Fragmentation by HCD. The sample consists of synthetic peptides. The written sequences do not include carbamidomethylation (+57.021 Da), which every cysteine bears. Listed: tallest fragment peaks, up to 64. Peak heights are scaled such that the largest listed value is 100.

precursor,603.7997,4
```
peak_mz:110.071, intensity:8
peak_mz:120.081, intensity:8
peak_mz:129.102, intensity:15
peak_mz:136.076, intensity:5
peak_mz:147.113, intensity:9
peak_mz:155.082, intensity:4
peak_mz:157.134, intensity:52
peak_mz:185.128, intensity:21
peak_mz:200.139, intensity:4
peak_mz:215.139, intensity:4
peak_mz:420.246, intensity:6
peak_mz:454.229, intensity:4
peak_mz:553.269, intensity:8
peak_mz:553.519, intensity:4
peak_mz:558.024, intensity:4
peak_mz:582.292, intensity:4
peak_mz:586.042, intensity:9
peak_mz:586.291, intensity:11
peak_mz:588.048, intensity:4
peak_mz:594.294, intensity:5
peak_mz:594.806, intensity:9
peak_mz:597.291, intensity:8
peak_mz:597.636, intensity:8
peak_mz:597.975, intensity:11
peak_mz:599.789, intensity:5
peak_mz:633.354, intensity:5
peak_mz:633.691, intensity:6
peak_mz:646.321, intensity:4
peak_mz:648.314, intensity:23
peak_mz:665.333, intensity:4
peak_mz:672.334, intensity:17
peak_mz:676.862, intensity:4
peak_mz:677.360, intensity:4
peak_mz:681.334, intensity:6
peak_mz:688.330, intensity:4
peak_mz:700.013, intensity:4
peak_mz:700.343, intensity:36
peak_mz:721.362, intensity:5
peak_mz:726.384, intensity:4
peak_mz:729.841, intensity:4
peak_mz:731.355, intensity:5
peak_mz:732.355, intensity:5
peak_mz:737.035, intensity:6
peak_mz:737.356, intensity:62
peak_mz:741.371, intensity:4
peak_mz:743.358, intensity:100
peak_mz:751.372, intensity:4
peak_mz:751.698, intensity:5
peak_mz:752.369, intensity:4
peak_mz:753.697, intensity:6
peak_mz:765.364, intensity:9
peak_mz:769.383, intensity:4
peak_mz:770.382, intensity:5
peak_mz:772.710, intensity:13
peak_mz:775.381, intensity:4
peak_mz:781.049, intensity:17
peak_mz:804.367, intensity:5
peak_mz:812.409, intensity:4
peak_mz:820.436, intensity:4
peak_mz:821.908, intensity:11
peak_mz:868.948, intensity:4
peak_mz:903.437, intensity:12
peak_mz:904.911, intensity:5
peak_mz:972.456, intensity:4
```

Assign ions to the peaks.
- 147.113: y1 +K
- 420.246: y4 +SSV
- 672.334: y12²⁺
- 729.841: y13²⁺ +D
- 765.364: y14²⁺ +A
- 821.908: y15²⁺ +I
- 903.437: y16²⁺ +Y
- 648.314: y17³⁺ +H
- 681.334: y18³⁺ +V
- 700.343: y19³⁺ +G
- 743.358: y20³⁺ +E
- 781.049: y21³⁺ +L
- 586.042: y21⁴⁺
- 185.128: b2 +AL
- 770.382: b7
- 129.102: y1-H2O
- 752.369: b7-H2O
- 157.134: a2
- 110.071: immonium H
- 136.076: immonium Y
- 586.291: y21⁴⁺+i

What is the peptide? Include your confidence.
ALEGVHYIADHLRSEDADSSVK - 0.99